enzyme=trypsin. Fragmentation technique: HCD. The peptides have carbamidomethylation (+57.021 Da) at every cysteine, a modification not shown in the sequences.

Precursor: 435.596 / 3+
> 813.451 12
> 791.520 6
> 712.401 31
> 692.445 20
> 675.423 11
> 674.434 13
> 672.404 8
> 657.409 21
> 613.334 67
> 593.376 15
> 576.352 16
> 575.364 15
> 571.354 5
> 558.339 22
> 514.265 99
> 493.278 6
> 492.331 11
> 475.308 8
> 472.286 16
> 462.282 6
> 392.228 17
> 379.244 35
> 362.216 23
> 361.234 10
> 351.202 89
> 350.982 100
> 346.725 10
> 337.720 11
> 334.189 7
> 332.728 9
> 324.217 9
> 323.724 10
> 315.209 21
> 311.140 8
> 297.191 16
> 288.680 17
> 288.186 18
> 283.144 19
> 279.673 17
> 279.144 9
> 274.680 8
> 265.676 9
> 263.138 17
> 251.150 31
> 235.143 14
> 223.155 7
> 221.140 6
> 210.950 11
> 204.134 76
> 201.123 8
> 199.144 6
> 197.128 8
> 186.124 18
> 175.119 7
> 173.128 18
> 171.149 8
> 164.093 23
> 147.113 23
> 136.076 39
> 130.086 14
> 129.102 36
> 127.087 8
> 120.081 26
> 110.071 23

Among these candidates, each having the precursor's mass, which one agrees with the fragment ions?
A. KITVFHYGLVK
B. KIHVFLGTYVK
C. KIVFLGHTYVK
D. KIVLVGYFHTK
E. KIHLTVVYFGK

Answer: E

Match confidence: high, 99%
Annotation: 110.07: imm H, 120.08: imm F, 129.10: y1-H2O, 130.09: y1-NH3, 136.08: imm Y, 147.11: y1, 171.15: int(VV-CO), 173.13: int(TV-CO), 186.12: y2-H2O, 199.14: int(VV), 201.12: int(TV), 204.13: y2, 223.16: int(IH-CO), 235.14: int(VY-CO), 251.15: int(IH), 263.14: int(VY), 283.14: int(YF-CO), 288.19: b5-H2O++, 288.68: b5-NH3++, 297.19: b5++, 311.14: int(YF), 337.72: b6-H2O++, 346.73: b6++, 351.20: y3, 361.23: b3-H2O, 362.22: b3-NH3, 379.24: b3, 492.33: b4, 514.27: y4, 575.36: b5-H2O, 576.35: b5-NH3, 593.38: b5, 613.33: y5, 674.43: b6-H2O, 675.42: b6-NH3, 692.45: b6, 712.40: y6, 791.52: b7, 813.45: y7